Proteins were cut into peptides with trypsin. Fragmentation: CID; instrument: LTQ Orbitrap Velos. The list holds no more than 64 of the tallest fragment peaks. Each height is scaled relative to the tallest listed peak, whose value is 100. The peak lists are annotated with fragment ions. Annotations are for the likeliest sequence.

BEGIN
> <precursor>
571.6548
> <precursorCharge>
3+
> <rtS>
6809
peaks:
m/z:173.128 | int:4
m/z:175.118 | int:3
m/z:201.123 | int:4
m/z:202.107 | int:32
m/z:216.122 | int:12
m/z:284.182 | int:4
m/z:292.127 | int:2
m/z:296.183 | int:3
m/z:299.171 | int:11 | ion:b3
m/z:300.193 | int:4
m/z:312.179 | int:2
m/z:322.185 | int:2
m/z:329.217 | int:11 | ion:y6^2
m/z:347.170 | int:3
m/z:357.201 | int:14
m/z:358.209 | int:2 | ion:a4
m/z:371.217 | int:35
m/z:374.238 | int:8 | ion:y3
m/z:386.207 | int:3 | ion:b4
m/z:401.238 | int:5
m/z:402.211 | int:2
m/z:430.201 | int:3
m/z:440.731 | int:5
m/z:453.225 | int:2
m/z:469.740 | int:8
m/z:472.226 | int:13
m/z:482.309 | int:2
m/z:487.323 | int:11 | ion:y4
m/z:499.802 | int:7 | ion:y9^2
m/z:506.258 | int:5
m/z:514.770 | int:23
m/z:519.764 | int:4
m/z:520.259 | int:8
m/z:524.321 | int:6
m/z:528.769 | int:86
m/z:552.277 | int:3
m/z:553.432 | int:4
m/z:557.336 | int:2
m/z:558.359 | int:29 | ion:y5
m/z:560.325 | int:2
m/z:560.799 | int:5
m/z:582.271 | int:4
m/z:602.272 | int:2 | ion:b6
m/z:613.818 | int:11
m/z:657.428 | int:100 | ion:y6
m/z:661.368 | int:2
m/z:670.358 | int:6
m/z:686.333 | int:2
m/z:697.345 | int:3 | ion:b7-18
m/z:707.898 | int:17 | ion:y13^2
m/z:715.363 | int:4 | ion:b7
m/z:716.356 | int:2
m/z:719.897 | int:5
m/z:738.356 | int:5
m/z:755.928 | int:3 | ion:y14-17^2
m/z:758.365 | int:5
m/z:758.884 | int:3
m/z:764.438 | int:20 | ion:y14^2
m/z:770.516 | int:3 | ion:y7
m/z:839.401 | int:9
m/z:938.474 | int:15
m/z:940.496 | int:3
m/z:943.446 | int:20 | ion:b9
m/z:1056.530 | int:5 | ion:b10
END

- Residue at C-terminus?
  K = lysine.

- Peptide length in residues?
  Its length is 16 residues.

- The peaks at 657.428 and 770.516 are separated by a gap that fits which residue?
  For a gap of 113.088, the match is leucine or isoleucine (L/I), with residue mass 113.084.

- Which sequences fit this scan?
  1. NALSDTINNIVAIVQK [0.99]

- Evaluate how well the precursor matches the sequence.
  The calculated m/z is 571.6562, so the error is -2.5 ppm.

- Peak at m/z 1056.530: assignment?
  m/z 1056.530 is assigned as b10, that is, the first 10 residues (NALSDTINNI), charge 1+.

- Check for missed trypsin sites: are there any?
  Missed sites: 0.